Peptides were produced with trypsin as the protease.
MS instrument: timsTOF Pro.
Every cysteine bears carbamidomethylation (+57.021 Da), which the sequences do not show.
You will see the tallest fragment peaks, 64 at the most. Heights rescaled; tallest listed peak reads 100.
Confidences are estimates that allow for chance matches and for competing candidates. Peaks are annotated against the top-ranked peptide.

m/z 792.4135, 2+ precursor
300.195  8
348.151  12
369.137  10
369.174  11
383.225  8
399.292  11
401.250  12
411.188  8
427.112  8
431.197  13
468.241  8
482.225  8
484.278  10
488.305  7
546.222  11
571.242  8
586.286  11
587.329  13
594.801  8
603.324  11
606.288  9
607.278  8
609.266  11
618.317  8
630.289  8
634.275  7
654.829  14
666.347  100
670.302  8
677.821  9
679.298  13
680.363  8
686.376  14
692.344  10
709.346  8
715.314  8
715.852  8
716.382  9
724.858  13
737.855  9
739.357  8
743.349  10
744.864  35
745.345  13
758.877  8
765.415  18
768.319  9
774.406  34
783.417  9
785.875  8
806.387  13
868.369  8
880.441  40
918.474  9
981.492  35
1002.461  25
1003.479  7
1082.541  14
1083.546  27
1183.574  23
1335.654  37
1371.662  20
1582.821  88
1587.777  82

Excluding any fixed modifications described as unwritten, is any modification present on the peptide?
Modifications to report: none.

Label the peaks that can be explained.
y4 at 468.24, y6 +PT at 666.35, y7 +V at 765.42, y8 +D at 880.44, y9 +T at 981.49, y10 +T at 1082.54, y11 +T at 1183.57, y13 +ST at 1371.66, b3 +VIS at 300.20, b6 +TTT at 603.32, b9 +TDV at 918.47, y13-NH3++ at 677.82, b4-H2O at 383.23, b5-H2O at 484.28, b7-H2O at 686.38, p-H2O++ at 783.42

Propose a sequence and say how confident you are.
VISTTTTDVPTSFSK, probability 99%

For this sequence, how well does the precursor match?
+2.2 ppm, based on a calculated m/z of 792.4118.

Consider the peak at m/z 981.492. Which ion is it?
For m/z 981.492, the assignment is y9: the last 9 residues (TDVPTSFSK), charge 1+.

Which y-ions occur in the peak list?
y4, y6, y7, y8, y9, y10, y11 and y13.

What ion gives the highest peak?
m/z 666.347 is labelled y6, which refers to the last 6 residues (PTSFSK), charge 1+.